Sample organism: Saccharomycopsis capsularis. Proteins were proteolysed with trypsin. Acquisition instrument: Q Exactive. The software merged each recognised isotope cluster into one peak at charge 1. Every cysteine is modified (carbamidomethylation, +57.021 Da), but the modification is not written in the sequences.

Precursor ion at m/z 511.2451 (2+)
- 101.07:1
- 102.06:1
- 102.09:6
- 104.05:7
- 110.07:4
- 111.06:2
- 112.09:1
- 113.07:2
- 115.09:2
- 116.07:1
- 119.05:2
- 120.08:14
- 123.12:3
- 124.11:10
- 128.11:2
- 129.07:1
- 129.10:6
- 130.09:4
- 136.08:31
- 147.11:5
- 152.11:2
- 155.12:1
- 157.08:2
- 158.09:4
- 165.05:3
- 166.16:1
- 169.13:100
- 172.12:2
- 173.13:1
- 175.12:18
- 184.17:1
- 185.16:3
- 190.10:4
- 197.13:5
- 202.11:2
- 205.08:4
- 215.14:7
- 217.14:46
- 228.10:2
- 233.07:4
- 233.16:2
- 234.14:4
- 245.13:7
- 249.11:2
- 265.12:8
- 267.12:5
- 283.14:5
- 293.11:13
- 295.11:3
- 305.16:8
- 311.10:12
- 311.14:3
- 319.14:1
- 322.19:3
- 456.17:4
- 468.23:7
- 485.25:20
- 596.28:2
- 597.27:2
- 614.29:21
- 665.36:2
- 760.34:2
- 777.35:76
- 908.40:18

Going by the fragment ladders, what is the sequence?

Precursor m/z = 511.2451, charge = 2+, neutral mass = 1020.476 Da.

Stepping through the y ions from the C-terminus, beginning from water plus a proton (19.018):
y1 175.12: +156.10 = R
y2 322.19: +147.07 = F
y3 485.25: +163.06 = Y
y4 614.29: +129.04 = E
y5 777.35: +163.06 = Y
y6 908.40: +131.05 = M
From the last y ion to the intact peptide (MH+): 113.08 = L/I

The matching sequence is LMYEYFR, which has a calculated mass of 1020.474 Da. Telling L from I takes more than these masses.

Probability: 99%
Assigned peaks:
- 102.06: immonium E
- 104.05: immonium M
- 112.09: immonium R-NH3
- 120.08: immonium F
- 136.08: immonium Y
- 158.09: y1-NH3
- 175.12: y1
- 217.14: a2
- 245.13: b2
- 265.12: internal YE-CO
- 267.12: internal MY-CO
- 283.14: internal YF-CO
- 293.11: internal YE
- 295.11: internal MY
- 305.16: y2-NH3
- 311.14: internal YF
- 322.19: y2
- 456.17: internal YEY
- 468.23: y3-NH3
- 485.25: y3
- 596.28: y4-H2O
- 614.29: y4
- 777.35: y5
- 908.40: y6